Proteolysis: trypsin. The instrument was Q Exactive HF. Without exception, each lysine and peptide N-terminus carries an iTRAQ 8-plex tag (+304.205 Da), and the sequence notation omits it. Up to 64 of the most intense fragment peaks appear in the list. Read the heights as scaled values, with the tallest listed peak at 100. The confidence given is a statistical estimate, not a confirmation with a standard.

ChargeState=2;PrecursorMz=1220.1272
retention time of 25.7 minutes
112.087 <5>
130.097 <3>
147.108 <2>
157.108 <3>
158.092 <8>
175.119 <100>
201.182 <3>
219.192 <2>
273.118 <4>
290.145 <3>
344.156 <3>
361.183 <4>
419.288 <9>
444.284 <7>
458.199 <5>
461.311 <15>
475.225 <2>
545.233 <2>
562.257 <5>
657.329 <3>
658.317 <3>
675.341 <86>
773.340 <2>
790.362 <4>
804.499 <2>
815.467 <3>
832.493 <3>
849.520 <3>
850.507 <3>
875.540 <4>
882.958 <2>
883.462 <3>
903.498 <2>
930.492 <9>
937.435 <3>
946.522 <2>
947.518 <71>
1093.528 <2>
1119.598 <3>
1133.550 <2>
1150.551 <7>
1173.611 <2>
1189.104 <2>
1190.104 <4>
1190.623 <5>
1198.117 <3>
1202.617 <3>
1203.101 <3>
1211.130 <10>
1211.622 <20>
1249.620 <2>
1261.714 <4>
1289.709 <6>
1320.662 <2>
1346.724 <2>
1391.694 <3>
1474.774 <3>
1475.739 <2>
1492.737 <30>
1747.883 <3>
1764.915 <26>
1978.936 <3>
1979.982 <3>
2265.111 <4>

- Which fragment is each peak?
  112.087: imm. R-NH3 | 157.108: y1-H2O | 158.092: y1-NH3 | 175.119: y1 | 273.118: y2-NH3 | 290.145: y2 | 344.156: y3-NH3 | 361.183: y3 | 458.199: y4-NH3 | 461.311: b1 | 475.225: y4 | 545.233: y5-NH3 | 562.257: y5 | 657.329: y6-H2O | 658.317: y6-NH3 | 675.341: y6 | 773.340: y7-NH3 | 790.362: y7 | 804.499: a6 | 815.467: b6-NH3 | 832.493: b6 | 882.958: b16^2 | 883.462: b16^2 13C | 930.492: b7-NH3 | 937.435: y8 | 947.518: b7 | 1093.528: y10 | 1119.598: b9 | 1150.551: y11 | 1173.611: b10-NH3 | 1190.623: b10 | 1211.130: prec-H2O^2 | 1211.622: prec-NH3^2 | 1249.620: y12 | 1261.714: a11 | 1289.709: b11 | 1320.662: y13 | 1346.724: b12 | 1391.694: y14 | 1492.737: y15 | 1747.883: b16-NH3 | 1764.915: b16 | 1978.936: y21 | 2265.111: b21

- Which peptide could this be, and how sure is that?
  RGTGGVDTAAVGGVFDISNADR (very strong, 99%)

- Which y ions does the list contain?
  y1, y2, y3, y4, y5, y6, y7, y8, y10, y11, y12, y13, y14, y15 and y21.

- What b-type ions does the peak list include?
  b1, b6, b7, b9, b10, b11, b12, b16 and b21.